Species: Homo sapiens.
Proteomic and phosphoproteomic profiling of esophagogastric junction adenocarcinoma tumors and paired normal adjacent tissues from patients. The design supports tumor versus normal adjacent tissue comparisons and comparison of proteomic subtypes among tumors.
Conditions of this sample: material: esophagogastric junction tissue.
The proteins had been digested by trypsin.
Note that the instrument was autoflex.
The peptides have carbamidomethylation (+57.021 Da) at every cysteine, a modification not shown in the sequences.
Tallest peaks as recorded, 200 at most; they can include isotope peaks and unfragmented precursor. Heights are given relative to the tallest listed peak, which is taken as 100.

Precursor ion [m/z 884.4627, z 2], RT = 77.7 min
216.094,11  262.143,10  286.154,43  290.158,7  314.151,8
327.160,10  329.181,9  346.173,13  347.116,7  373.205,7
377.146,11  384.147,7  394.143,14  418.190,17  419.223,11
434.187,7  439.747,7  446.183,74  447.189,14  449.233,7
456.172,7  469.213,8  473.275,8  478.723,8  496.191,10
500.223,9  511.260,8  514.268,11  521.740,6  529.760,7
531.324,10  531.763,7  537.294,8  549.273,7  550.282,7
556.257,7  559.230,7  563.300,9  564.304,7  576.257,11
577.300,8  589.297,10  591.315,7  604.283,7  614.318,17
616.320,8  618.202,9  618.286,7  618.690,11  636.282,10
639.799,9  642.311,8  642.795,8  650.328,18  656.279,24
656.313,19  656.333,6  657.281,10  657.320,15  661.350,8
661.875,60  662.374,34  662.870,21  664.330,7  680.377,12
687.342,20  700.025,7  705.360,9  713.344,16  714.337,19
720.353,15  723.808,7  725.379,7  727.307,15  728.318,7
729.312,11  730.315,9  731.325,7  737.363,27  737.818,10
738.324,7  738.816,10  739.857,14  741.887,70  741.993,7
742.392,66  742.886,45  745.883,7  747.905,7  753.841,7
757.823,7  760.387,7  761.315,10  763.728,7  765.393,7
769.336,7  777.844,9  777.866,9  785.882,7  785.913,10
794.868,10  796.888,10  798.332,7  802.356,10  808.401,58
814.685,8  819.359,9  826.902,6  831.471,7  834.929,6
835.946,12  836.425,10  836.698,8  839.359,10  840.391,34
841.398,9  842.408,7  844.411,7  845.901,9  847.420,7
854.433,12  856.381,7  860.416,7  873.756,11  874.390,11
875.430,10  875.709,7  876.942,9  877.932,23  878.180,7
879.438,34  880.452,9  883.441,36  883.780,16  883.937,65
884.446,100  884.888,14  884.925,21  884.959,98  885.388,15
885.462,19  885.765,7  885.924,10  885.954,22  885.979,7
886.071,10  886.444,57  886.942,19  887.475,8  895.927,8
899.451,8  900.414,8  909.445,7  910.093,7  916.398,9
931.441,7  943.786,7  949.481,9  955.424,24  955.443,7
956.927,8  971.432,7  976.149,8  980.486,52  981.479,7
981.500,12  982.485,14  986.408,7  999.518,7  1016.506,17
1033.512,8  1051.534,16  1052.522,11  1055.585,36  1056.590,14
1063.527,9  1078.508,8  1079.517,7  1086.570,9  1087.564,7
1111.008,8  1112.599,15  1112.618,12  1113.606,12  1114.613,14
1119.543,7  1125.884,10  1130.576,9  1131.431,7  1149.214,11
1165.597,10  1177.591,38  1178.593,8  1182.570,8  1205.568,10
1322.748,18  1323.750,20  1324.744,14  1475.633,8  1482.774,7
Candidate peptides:
1. VWCPLGPQGLEGLVSR (very likely, 90%)
PTMs: only the fixed ones
Elemental formula: C79H126N22O22S
Share of listed intensity explained: 22%
Measured neutral mass: 1766.911 Da
Peak identities:
mz,ion
286.154,b2
418.190,a3
446.183,b3
447.189,b3 13C
531.324,y5
656.313,b5
657.320,b5 13C
661.875,y13²⁺
662.374,y13²⁺ 13C
662.870,y13²⁺ 13C2
713.344,b6
741.887,y14²⁺
742.392,y14²⁺ 13C
834.929,y15²⁺
1055.585,y10
1056.590,y10 13C
1112.599,y11
1113.606,y11 13C
1114.613,y11 13C2
1322.748,y13
1323.750,y13 13C
1324.744,y13 13C2
1482.774,y14